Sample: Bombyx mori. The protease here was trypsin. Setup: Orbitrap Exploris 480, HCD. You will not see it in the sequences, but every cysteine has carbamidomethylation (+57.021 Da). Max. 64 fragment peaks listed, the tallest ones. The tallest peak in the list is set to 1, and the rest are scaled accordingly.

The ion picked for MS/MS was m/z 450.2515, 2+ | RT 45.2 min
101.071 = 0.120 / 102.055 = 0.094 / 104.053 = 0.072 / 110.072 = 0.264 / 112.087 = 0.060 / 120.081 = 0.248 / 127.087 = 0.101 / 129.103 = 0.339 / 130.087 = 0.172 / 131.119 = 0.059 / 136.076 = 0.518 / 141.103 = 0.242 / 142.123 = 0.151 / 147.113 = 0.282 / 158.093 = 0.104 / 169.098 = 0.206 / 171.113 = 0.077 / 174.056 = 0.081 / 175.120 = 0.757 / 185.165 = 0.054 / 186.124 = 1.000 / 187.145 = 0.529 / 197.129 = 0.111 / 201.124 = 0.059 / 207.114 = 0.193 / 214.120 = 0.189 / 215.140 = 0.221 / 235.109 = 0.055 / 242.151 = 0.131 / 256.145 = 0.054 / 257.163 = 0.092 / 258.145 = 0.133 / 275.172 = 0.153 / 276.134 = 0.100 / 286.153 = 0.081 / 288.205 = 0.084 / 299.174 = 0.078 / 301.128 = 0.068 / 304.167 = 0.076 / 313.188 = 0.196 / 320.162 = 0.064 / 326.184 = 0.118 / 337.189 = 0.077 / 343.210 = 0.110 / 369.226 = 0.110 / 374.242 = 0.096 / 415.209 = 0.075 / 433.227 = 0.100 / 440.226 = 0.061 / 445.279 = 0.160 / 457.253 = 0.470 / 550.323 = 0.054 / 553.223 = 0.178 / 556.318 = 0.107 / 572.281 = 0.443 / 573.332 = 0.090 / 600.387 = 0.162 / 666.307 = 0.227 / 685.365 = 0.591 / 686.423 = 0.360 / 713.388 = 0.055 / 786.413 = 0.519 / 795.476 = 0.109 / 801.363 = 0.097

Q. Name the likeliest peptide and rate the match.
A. ITIDNPAR
P(correct): 99%

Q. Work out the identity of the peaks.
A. 175.120 [y1] | 685.365 [y6] | 187.145 [a2] | 786.413 [y7] | 457.253 [y4] | 572.281 [y5] | 215.140 [b2] | 326.184 [y3-NH3] | 197.129 [b2-H2O] | 343.210 [y3] | 158.093 [y1-NH3] | 440.226 [y4-NH3] | 112.087 [Imm-R-NH3]

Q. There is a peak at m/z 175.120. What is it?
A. The signal at m/z 175.120 is annotated y1: the last residue (R), charge 1+.

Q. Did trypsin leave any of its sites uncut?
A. No missed cleavages.